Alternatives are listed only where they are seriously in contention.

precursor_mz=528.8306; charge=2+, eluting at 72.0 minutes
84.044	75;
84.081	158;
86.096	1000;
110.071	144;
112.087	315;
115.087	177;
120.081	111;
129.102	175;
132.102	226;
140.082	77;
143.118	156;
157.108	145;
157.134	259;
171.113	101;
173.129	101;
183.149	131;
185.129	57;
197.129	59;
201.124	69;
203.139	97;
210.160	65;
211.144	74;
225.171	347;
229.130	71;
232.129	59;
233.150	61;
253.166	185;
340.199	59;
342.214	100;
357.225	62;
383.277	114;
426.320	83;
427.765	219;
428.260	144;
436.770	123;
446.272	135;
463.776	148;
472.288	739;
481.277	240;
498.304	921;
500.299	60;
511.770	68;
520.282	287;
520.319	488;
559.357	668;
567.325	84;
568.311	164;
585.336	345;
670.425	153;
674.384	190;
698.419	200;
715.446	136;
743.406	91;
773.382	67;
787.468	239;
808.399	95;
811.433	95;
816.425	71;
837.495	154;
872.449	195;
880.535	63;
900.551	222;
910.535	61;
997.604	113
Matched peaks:
y1 132.102
y2 203.139
y5 559.357
y6 674.384
y7 787.468
y8 900.551
b3 383.277
b4 498.304
b5 585.336
b6 698.419
b7^2+ 427.765
y2-18 185.129
y3-17 342.214
b2-17 253.166
b4-17 481.277
b5-18 567.325
b5-17 568.311
b7-17 837.495
a6 670.425
parent-17^2+ 520.319
int SL-28 173.129
int SL 201.124
int SLR 357.225
int SLRA 428.260
Imm-L/I 86.096
Imm-R-17 112.087
Rank 1: RLLDSLRAL 99%
Modifications: none
Error: +1.4 ppm
Share of listed intensity explained: 57%
Backbone bonds with an ion: 8 of 8
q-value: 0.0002
From protein: Leucine-rich repeat-containing protein 41 (LRRC41, Q15345)
Neutral mass: 1055.647 Da
Residues whose order the peaks leave open: none

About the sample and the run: This sample is of Homo sapiens origin. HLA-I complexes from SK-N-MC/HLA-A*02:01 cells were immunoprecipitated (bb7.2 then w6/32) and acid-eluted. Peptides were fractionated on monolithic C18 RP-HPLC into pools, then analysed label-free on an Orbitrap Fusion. Experimental condition: run type: fraction series; strain: SK-N-MC expressing HLA-A*02:01; material: cells; health: Ewing sarcoma; treatment: interferon gamma; dose: 100 IU/mL; time: 24 h; extract: HLA class I peptides (bb7.2 immunoprecipitation); fraction: 5. Undigested sample; no protease applied. Fragmentation was carried out by HCD, with Orbitrap Fusion as the instrument.